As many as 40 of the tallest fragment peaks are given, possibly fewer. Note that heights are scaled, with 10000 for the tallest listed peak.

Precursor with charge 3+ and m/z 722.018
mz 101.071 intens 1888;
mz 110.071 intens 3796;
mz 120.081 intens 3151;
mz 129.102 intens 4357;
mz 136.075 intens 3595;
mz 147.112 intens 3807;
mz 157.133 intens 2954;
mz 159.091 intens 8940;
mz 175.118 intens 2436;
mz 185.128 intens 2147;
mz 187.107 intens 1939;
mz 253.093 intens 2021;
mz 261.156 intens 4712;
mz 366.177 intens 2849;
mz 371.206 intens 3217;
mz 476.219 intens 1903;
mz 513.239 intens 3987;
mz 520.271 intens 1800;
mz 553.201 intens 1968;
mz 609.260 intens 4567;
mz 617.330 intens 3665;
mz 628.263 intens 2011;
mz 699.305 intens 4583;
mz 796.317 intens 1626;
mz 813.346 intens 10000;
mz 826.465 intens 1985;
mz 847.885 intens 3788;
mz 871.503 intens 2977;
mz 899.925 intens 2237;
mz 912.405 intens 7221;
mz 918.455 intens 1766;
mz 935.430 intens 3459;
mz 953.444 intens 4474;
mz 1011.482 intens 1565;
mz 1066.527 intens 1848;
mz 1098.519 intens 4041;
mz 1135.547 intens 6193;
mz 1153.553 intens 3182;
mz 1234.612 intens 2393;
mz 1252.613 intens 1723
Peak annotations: 147.112 (y1 +K), 261.156 (y2 +N), 513.239 (y4 +HD), 628.263 (y5 +D), 699.305 (y6 +A), 813.346 (y7 +N), 912.405 (y8 +V), 1011.482 (y9 +V), 1098.519 (y10 +S), 847.885 (y16^2), 185.128 (b2 +LA), 371.206 (b3 +W), 953.444 (b9), 1066.527 (b10 +I), 1153.553 (b11 +S), 1252.613 (b12 +V), 129.102 (y1-18), 796.317 (y7-17), 935.430 (b9-18), 1135.547 (b11-18), 1234.612 (b12-18), 157.133 (a2), 187.107 (int. SV), 253.093 (int. HD), 110.071 (immonium H), 159.091 (immonium W)
Best match: LAWVGHDSSISVVNADHDNK
Estimated confidence: 0.99
PTMs: none | Chemical formula: C93H142N28O32 | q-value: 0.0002 | Observed mass: 2163.032 Da

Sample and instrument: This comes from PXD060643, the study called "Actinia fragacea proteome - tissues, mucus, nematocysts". organism=Actinia fragacea. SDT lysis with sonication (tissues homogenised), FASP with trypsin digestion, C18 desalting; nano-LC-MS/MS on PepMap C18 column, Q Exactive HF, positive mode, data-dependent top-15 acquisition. Conditions of this sample: material: nematocysts; extract: SDT buffer protein extract, trypsin digest. Cleaved with trypsin. The mass spectrometer used for acquisition was Q Exactive HF.